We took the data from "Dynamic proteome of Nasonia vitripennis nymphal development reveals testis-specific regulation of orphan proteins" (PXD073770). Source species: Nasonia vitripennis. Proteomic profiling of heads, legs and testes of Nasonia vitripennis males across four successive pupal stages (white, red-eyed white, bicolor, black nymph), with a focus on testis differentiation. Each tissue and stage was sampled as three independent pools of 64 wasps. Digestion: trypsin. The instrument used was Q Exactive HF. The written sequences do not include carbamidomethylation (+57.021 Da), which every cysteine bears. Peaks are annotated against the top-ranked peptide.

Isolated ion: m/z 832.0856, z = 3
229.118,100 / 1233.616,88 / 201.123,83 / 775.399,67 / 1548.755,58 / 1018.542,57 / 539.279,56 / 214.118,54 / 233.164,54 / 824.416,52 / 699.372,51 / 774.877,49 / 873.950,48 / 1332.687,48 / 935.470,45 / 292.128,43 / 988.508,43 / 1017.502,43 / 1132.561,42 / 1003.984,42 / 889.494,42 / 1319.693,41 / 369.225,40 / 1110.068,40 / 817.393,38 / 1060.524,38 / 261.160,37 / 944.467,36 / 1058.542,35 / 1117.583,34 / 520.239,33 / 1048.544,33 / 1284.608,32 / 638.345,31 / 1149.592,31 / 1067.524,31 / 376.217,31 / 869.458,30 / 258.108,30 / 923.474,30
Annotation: 376.217 -> y3, 539.279 -> y4, 638.345 -> y5, 775.399 -> y6, 1132.561 -> y9, 1233.616 -> y10, 1332.687 -> y11, 1548.755 -> y13, 774.877 -> y13(2+), 824.416 -> y14(2+), 873.950 -> y15(2+), 923.474 -> y16(2+), 229.118 -> b2, 520.239 -> b4, 201.123 -> a2, 258.108 -> internal-QE, 292.128 -> internal-YQ
Interpretation: IDYQEVVVSEVTDELHVYTQK
Chance of being right: 99%
Modifications: none
Chemical formula: C111H172N26O39
Calculated mass: 2493.2275 Da
Precursor mass error: +3.0 ppm
Matched intensity: 49%
Bonds covered: 13 of 20
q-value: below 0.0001